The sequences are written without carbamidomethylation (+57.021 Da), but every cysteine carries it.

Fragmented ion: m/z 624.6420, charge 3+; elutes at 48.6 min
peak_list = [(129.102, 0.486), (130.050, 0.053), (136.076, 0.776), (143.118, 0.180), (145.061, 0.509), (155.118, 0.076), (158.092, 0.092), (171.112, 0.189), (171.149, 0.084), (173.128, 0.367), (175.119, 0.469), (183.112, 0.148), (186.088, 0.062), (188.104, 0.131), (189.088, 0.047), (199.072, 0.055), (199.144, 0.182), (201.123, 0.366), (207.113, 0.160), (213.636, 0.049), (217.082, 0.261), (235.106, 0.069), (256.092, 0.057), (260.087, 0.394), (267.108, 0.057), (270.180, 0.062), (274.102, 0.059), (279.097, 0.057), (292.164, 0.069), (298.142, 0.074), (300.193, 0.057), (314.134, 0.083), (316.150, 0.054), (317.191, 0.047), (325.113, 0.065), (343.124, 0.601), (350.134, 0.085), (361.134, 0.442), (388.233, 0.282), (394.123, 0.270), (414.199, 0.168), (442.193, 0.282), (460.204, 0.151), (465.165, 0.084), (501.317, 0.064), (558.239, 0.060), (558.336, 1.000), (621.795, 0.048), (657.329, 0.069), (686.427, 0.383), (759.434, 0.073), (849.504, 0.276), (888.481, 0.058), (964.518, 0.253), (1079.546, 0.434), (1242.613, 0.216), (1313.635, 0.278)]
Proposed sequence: SGDTVVAYDDYKGIAAAR, 0.99
Monoisotopic mass: 1870.9061 Da
Cleavages seen: 15 of 17
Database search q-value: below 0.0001
Annotated peaks: 175.119 y1 +R | 317.191 y3 +AA | 388.233 y4 +A | 501.317 y5 +I | 558.336 y6 +G | 686.427 y7 +K | 849.504 y8 +Y | 964.518 y9 +D | 1079.546 y10 +D | 1242.613 y11 +Y | 1313.635 y12 +A | 657.329 y12^2 | 145.061 b2 +SG | 260.087 b3 +D | 361.134 b4 +T | 460.204 b5 +V | 158.092 y1-17 | 343.124 b4-18 | 442.193 b5-18 | 143.118 int. VA-28 | 171.112 int. VA | 171.149 int. VV-28 | 173.128 int. TV-28 | 183.112 int. TV-18 | 189.088 int. DT-28 | 199.072 int. DT-18 | 199.144 int. VV | 201.123 int. TV | 207.113 int. AY-28 | 217.082 int. DT | 235.106 int. AY | 256.092 int. GDT-18 | 270.180 int. VVA | 274.102 int. GDT | 279.097 int. YD | 292.164 int. YK | 298.142 int. DTV-18 | 300.193 int. TVV | 316.150 int. DTV | 350.134 int. AYD | 394.123 int. YDD | 136.076 imm(Y)

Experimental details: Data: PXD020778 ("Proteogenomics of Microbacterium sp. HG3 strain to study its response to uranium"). Species of origin: Microbacterium sp. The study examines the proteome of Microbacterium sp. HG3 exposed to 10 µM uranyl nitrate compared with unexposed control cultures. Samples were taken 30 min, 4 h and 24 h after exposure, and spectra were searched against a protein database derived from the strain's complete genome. The sample: strain: HG3. The proteins underwent trypsin digestion. Run on Q Exactive HF.